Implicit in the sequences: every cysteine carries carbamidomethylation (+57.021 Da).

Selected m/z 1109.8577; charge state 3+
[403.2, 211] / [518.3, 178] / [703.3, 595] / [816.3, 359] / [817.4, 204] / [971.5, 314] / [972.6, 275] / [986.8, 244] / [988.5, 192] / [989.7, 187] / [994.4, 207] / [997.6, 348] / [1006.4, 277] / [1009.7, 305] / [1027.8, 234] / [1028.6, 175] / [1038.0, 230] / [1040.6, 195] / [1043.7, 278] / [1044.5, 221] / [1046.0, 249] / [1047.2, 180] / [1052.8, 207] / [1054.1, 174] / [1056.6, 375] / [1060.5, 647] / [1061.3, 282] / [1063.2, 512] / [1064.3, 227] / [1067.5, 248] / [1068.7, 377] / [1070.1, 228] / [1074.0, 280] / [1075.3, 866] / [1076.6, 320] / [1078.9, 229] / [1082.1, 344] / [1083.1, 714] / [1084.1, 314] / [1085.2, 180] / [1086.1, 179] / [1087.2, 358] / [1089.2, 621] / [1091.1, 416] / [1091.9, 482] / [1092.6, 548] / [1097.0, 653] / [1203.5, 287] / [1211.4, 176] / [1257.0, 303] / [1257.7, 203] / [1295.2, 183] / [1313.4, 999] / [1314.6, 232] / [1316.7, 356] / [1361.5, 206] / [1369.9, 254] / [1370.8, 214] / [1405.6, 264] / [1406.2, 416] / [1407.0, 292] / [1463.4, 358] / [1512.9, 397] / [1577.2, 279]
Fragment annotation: [(1313.4, "b23++"), (1075.3, "y9"), (703.3, "y6"), (1063.2, "b19++"), (1512.9, "b27++"), (816.3, "y7"), (1463.4, "y26++ or b26++"), (1316.7, "y11"), (997.6, "b18-H2O++"), (1257.0, "b22++"), (1203.5, "y10"), (1577.2, "b28++"), (1006.4, "b18++"), (1405.6, "b25++"), (403.2, "y3"), (994.4, "b8"), (817.4, "y7 iso1"), (518.3, "y4"), (1054.1, "b19-H2O++")]
Possible sequences:
1) NCQILHVEQEVTGDDTTALQCVLNADVER, 0.99
Theoretical neutral mass: 3326.5507 Da
Precursor error: +0.2 ppm
Matched intensity: 34%
Bonds covered: 10 of 28
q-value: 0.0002
Residues whose order the peaks leave open: N1-E8, Q9-A18, C21-V22, N24-A25

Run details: Proteolytic enzyme: trypsin. Fragmented by CID. Expect fragment mass errors of up to 0.5 m/z.